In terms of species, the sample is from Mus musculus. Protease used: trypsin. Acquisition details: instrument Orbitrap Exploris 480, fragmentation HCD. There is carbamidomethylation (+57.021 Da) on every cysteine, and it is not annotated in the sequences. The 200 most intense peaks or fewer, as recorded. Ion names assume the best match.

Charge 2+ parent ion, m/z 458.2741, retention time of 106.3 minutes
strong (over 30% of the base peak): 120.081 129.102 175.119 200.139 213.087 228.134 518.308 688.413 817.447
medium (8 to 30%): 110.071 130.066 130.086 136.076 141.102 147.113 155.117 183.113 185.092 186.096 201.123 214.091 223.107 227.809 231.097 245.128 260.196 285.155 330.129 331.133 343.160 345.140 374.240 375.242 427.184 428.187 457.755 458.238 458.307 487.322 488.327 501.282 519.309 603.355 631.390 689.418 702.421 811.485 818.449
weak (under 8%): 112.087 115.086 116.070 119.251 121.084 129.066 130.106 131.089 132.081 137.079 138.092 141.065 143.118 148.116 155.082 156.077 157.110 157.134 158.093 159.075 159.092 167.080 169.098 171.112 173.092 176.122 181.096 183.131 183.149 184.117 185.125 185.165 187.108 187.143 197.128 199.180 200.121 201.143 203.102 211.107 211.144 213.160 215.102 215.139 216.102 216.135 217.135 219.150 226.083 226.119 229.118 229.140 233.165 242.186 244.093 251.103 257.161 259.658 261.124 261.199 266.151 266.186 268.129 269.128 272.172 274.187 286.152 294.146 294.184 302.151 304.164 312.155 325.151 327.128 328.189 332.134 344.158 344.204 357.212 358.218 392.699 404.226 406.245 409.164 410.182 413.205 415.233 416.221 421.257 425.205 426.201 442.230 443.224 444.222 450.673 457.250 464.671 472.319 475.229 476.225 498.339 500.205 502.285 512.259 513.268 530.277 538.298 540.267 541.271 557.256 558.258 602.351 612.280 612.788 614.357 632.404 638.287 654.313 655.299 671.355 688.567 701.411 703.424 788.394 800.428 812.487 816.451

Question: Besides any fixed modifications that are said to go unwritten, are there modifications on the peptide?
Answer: No modification to report.

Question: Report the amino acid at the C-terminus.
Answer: Residue: arginine (R).

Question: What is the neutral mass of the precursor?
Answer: Evaluating 2 × (m/z − 1.00728) gives 914.534 Da.

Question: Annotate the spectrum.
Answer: y6 (688.413) | a2 (200.139) | y4 (518.308) | b2 (228.134) | y1 (175.119) | immonium F (120.081) | y6 13C (689.418) | y4-NH3 (501.282) | b3 (285.155) | y4 13C (519.309) | y5 (631.390) | y4 2+ (259.658) | b2-NH3 (211.107) | a3 (257.161) | y3 (421.257) | a2 13C (201.143) | y1-NH3 (158.093) | immonium R-NH3 (112.087) | internal GLPF (415.233) | b3-NH3 (268.129) | y4-NH3 13C (502.285) | y3-NH3 (404.226) | immonium F 13C (121.084) | y2 (274.187) | y1-H2O (157.110) | y1 13C (176.122)

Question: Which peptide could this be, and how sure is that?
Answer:
* NLGLPFVR	secure, 98%

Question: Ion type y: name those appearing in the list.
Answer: y1, y2, y3, y4, y5 and y6.

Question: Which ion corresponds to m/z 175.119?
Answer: The signal at m/z 175.119 is annotated y1: the last residue (R), charge 1+.

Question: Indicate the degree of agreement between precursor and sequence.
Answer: The calculated m/z comes out at 458.2742, for an error of -0.2 ppm.

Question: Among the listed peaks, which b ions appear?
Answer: b2 and b3.